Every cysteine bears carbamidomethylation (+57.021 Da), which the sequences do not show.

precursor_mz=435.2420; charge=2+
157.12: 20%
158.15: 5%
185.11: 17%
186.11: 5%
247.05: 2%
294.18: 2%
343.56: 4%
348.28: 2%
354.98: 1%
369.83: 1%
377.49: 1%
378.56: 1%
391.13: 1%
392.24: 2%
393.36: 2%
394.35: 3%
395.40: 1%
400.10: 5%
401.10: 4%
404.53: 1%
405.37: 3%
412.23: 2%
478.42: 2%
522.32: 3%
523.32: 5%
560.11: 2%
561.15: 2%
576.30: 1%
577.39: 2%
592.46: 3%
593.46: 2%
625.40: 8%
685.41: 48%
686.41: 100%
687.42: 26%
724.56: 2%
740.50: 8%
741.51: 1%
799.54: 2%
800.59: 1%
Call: ALYEVFK [98%]
Molecular formula: C43H64N8O11 | Precursor mass error: -0.0 ppm | Precursor neutral mass: 868.469 Da
Ions assigned:
294.18	y2
522.32	y4
685.41	y5
185.11	b2
348.28	b3
576.30	b5
157.12	a2

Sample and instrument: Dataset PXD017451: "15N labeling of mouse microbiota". Experimental condition: organism: Mus musculus gut microbiota; material: stool; treatment: 15N-labelled diet; mixture: labelled sample plus unlabelled day 0 reference. enzyme=trypsin. Run on LTQ Orbitrap Elite, fragmented with CID. Low-resolution MS/MS; allow 0.5 m/z on fragment masses.